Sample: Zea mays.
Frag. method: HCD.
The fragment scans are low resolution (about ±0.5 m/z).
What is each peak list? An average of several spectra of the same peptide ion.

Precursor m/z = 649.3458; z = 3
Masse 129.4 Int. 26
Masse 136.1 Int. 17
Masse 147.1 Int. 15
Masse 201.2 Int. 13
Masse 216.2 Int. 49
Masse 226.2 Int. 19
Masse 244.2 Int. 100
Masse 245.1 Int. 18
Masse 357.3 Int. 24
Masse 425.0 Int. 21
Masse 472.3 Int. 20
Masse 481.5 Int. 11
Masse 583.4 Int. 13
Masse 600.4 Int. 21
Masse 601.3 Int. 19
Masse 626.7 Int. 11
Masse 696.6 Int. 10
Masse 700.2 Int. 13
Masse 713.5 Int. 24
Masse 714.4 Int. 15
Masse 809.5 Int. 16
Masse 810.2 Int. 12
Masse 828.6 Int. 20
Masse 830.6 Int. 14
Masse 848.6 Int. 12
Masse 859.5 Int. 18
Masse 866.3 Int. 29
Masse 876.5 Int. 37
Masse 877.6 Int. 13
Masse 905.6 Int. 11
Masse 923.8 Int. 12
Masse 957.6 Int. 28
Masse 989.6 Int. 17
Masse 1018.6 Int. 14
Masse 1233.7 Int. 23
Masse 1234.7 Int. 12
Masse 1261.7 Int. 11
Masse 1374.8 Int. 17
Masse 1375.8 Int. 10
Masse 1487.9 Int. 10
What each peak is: 147.1 = y1 +K, 244.2 = y2 +P, 600.4 = y5 +NEI, 828.6 = y7 +DI, 957.6 = y8 +E, 809.5 = y13^2+, 866.3 = y14^2+ +I, 216.2 = b2 +TN, 876.5 = b7, 989.6 = b8 +L, 226.2 = y2-18, 583.4 = y5-17, 859.5 = b7-17, 713.5 = y6 or b6, 1233.7 = y10 or b10, 136.1 = immonium Y, 877.6 = b7 13C
Hits:
#1 TNIIRDYLEDINEIPK, 99%
Modified residues: none
Calculated mass: 1945.0157 Da
Explained intensity: 57%